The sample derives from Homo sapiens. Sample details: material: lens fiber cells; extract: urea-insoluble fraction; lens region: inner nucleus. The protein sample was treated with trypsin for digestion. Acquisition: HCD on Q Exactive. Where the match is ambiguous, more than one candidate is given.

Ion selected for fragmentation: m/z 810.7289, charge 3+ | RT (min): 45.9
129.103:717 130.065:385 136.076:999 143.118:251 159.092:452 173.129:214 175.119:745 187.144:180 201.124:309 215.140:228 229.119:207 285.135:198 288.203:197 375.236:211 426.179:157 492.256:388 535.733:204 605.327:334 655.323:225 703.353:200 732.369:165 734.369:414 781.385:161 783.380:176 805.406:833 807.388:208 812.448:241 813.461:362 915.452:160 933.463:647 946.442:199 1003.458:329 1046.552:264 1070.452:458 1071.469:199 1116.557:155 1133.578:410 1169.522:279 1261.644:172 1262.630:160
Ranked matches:
* VELHNTSC(+57.02)Q(+0.98)VQSLQAETESLR (80%)
* VELHN(+0.98)TSC(+57.02)QVQSLQAETESLR (15%)
Source protein: Phakinin (BFSP2, Q13515)
Location: 319-339
Precursor neutral mass: 2429.165 Da
Peak labels for the first candidate:
129.103 717 n/a
130.065 385 n/a
136.076 999 n/a
143.118 251 n/a
159.092 452 n/a
173.129 214 n/a
175.119 745 y1
187.144 180 n/a
201.124 309 a2
215.140 228 n/a
229.119 207 b2
285.135 198 n/a
288.203 197 y2
375.236 211 y3
426.179 157 n/a
492.256 388 n/a
535.733 204 b9^2
605.327 334 y5
655.323 225 n/a
703.353 200 n/a
732.369 165 n/a
734.369 414 y6
781.385 161 b7
783.380 176 n/a
805.406 833 y7
807.388 208 n/a
812.448 241 n/a
813.461 362 n/a
915.452 160 y8-H2O
933.463 647 y8
946.442 199 n/a
1003.458 329 n/a
1046.552 264 y9
1070.452 458 b9
1071.469 199 n/a
1116.557 155 y10-NH3
1133.578 410 y10
1169.522 279 b10
1261.644 172 y11
1262.630 160 n/a